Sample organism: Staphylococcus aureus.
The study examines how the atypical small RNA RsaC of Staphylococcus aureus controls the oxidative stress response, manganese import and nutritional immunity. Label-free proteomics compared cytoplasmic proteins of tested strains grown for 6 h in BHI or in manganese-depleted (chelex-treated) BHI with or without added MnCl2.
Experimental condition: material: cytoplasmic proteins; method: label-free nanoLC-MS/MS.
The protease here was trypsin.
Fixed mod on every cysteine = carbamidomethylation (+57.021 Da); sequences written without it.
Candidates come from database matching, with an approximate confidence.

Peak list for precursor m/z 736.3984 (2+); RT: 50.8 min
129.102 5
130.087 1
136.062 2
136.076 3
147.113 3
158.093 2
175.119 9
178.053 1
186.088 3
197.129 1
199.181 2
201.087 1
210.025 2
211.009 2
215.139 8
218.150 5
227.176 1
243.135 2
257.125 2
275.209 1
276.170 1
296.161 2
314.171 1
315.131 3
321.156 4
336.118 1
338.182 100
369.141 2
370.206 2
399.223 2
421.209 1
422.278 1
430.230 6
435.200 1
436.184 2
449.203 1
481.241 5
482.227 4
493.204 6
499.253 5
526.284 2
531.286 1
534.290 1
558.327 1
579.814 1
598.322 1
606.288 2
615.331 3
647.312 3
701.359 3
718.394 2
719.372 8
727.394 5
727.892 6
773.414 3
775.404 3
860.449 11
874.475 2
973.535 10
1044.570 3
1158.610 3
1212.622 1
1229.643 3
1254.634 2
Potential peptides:
- QQEIVVKGANETR [0.98]
Modifications: none | Precursor mass error: +2.2 ppm | Intensity explained: 22% | Bonds covered: 8 of 12 | Precursor neutral mass: 1470.782 Da | Residues whose order the peaks leave open: E3-I4, G8-N10
Peak annotations: 973.535 y9; 175.119 y1; 727.892 precursor-NH3++; 499.253 b4; 727.394 precursor-H2O++; 481.241 b4-H2O; 482.227 b4-NH3; 315.131 ANE internal; 647.312 y6; 775.404 y7; 158.093 y1-NH3; 874.475 y8; 257.125 b2; 369.141 b3-NH3; 598.322 b5; 534.290 b10++; 276.170 y2
Probable co-eluting peptide: EIANAISTNKPDAK (2+), giving 147.113 y1; 218.150 y2; 243.135 b2; 314.171 b3; 430.230 y4; 558.327 y5; 773.414 y7; 860.449 y8; 1044.570 y10; 1158.610 y11; 1229.643 y12; 1254.634 b12